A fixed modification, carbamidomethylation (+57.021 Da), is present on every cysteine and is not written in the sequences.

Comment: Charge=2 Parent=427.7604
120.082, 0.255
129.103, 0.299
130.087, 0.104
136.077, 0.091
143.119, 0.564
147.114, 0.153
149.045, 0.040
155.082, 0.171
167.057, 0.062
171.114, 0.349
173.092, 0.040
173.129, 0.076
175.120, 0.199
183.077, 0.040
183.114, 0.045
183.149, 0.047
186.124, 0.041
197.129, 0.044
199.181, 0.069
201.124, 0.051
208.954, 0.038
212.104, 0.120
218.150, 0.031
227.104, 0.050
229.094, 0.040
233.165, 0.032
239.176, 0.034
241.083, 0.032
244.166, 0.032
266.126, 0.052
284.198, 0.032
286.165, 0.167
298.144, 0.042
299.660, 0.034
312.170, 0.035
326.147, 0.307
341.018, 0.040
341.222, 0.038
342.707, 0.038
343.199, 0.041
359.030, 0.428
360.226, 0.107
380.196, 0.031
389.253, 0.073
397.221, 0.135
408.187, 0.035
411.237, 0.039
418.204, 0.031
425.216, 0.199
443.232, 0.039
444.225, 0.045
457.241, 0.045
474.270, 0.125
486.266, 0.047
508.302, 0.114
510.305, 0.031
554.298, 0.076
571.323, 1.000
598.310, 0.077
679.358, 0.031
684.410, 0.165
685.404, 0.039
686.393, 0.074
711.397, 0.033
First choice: GLLPNNVK
Certainty: 0.99
Theoretical neutral mass: 853.5022 Da
Bonds covered: 5 of 7
Precursor neutral mass: 853.506 Da
Order not shown by the fragments: G1-L2, N6-V7
Peak labels:
- y1-H2O, 129.103
- y1-NH3, 130.087
- a2, 143.119
- y1, 147.114
- b2, 171.114
- int(PN), 212.104
- int(NN), 229.094
- b3, 284.198
- y5++, 286.165
- int(PNN), 326.147
- y6++, 342.707
- y3-NH3, 343.199
- y3, 360.226
- int(PNNV), 425.216
- y4-NH3, 457.241
- y4, 474.270
- y5-NH3, 554.298
- y5, 571.323
- y6, 684.410

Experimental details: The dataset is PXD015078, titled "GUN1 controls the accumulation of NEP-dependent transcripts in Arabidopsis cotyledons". Organism of origin: Arabidopsis thaliana. Sample conditions: strain: Col-0; genotype: wild type; material: seedlings (cotyledons); treatment: lincomycin; time: 6 days after sowing; extract: soluble protein fraction. The digest was prepared with trypsin. Spectra were acquired on Q Exactive.